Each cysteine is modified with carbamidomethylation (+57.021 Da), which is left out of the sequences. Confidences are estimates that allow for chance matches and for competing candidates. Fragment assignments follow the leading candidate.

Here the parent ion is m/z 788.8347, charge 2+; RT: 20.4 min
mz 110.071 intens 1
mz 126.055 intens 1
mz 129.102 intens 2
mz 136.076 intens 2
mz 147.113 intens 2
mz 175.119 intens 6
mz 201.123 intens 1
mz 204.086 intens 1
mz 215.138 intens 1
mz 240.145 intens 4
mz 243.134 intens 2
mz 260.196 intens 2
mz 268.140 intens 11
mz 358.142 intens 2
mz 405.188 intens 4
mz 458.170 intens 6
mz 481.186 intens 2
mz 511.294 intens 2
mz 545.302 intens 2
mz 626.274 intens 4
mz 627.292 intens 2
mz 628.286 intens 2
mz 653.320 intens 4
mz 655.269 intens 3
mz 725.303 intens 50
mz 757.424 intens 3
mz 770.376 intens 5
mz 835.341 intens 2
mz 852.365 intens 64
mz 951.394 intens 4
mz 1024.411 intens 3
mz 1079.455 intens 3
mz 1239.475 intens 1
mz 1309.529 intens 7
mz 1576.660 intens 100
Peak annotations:
175.119	y1+
626.274	y4+
852.365	y6+
1024.411	y8+
1309.529	y11+
655.269	y11++
268.140	b2+
725.303	b7+
951.394	b9+
1079.455	b10+
1239.475	b11+
481.186	y3-NH3+
835.341	y6-NH3+
405.188	b4-NH3+
240.145	a2+
1576.660	prec+
458.170	internal PGMGD
136.076	Y immonium
Possible sequences:
1. [Gln->pyro-Glu]-QRPGMGDPEQCYR (confidence 0.99)
Modified residues: cyclisation to pyroglutamate on the N-terminus
Mass error: -0.6 ppm
Bond coverage: 7 of 12
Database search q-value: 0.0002
Taxon: Apis mellifera
Measured neutral mass: 1575.655 Da
Order taken from the database: Q1-R2, P3-M5, G6-D7, P8-E9

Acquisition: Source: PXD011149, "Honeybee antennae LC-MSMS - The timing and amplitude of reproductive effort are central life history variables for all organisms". The sample under study is from Apis mellifera. Cleavage enzyme: trypsin. The spectra were recorded on Q Exactive.